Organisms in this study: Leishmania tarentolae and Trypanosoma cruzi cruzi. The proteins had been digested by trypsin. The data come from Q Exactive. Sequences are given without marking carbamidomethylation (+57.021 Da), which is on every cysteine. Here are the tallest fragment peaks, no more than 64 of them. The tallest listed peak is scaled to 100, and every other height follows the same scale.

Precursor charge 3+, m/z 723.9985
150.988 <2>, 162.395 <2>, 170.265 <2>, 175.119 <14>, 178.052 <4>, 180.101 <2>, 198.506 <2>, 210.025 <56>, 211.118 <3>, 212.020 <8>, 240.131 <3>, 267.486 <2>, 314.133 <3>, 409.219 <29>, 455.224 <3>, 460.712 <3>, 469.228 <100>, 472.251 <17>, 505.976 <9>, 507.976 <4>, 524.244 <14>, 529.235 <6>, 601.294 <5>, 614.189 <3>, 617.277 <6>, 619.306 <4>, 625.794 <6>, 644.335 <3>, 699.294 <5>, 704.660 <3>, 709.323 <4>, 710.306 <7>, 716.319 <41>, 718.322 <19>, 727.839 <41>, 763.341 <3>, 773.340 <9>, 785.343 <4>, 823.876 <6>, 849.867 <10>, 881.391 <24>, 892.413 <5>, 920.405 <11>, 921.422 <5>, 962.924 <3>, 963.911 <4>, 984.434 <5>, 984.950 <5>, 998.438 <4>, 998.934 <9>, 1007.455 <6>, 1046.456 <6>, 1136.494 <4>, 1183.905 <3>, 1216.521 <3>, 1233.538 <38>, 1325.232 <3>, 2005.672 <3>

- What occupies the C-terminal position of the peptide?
  That is arginine (R).

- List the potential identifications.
  RSLDEN[+0.9840]GFPTDARADDYAR
ID confidence: confident, 99%

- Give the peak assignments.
  175.119 (y_1) | 409.219 (y_3) | 524.244 (y_4) | 710.306 (y_6) | 469.228 (y_8²⁺) | 625.794 (y_11²⁺) | 727.839 (y_13²⁺) | 785.343 (y_14²⁺) | 849.867 (y_15²⁺) | 963.911 (y_17²⁺) | 1007.455 (y_18²⁺) | 472.251 (b_4) | 601.294 (b_5) | 716.319 (b_6) | 773.340 (b_7) | 920.405 (b_8) | 460.712 (b_8²⁺) | 1233.538 (b_11) | 617.277 (b_11²⁺) | 823.876 (b_15²⁺) | 881.391 (b_16²⁺) | 962.924 (b_17²⁺) | 998.438 (b_18²⁺) | 1136.494 (y_10-NH3) | 998.934 (y_18-NH3²⁺) | 455.224 (b_4-NH3) | 699.294 (b_6-NH3) | 1216.521 (b_11-NH3) | 892.413 (a_8) | 718.322 (precursor-NH3³⁺) | 314.133 (int PTD)

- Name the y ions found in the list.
  y1, y3, y4, y6, y8, y11, y13, y14, y15, y17 and y18.

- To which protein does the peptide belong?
  Mitochondrial SSU ribosomal protein (ECC02_002768, A0A7J6YC73, Trypanosoma cruzi), residues 684 to 702; it is shared, with other genes numbering 2.

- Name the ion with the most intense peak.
  The ion y_8²⁺ accounts for m/z 469.228: the last 8 residues (ARADDYAR), charge 2+.

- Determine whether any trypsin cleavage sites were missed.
  Yes, 2: after R1 and R13.